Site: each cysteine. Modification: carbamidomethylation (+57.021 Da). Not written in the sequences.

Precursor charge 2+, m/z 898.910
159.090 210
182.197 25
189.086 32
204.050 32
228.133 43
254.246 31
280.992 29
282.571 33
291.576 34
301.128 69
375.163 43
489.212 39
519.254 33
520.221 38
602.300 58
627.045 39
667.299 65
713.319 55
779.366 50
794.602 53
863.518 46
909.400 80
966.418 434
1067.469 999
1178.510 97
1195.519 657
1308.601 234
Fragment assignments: 1067.469 y10 | 1195.519 y11 | 966.418 y9 | 1308.601 y12 | 159.090 immonium W | 1178.510 y11-NH3 | 909.400 y8 | 301.128 int(WN) | 667.299 y5 | 602.300 b5 | 713.319 b6-NH3 | 375.163 b3 | 228.133 int(NL) | 489.212 b4 | 520.221 y4 | 189.086 b2
ID: TSWNLQTGGANFCGQR
Certainty: 99%
Mods: only the fixed ones
Theoretical neutral mass: 1795.8060 Da
Share of listed intensity explained: 89%
Backbone bonds with an ion: 9 of 15
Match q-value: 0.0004
Protein: Calmodulin-binding protein PCM1 (pck1.1, O76212)
Precursor neutral mass: 1795.805 Da
Order not shown by the fragments: T1-S2, G9-N11, C13-R16

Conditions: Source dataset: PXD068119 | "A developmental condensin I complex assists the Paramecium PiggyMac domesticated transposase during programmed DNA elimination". The sample originates from Paramecium tetraurelia. Proteolysis: trypsin. Instrument used: timsTOF Pro 2.